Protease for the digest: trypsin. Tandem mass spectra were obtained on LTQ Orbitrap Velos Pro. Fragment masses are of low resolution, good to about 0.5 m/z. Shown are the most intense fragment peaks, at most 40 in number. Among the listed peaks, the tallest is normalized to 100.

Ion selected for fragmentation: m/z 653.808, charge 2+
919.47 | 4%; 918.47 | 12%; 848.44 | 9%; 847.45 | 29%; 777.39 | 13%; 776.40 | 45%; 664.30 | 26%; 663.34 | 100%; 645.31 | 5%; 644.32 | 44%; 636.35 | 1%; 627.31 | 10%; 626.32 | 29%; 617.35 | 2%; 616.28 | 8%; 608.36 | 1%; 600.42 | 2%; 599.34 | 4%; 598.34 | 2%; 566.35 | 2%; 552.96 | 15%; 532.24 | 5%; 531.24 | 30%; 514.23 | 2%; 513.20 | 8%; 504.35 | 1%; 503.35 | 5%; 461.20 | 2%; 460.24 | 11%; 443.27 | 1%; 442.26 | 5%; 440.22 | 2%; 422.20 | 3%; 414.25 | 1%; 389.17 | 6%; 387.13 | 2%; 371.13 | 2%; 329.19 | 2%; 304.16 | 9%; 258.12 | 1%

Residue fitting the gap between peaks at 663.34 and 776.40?
Between the peaks lies a gap of 113.06, matching leucine or isoleucine (L/I), for which the residue mass is 113.08.

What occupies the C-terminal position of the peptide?
The residue is arginine (R).

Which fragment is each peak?
ion	m/z
y2	304.16
y4	566.35
y5	663.34
y6	776.40
y7	847.45
y8	918.47
y9(2+)	552.96
b3	389.17
b4	460.24
b5	531.24
b6	644.32
b3-18	371.13
b4-18	442.26
b5-18	513.20
b6-18	626.32
a6	616.28
b4-18+i	443.27
b4+i	461.20
b5+i	532.24
b6-18+i	627.31
y5+i	664.30
y6+i	777.39
y7+i	848.44
y8+i	919.47

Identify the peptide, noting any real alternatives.
SDWAALPFDER
Chance of being right: 99%

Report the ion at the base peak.
m/z 663.34 represents y5, namely the last 5 residues (PFDER), charge 1+.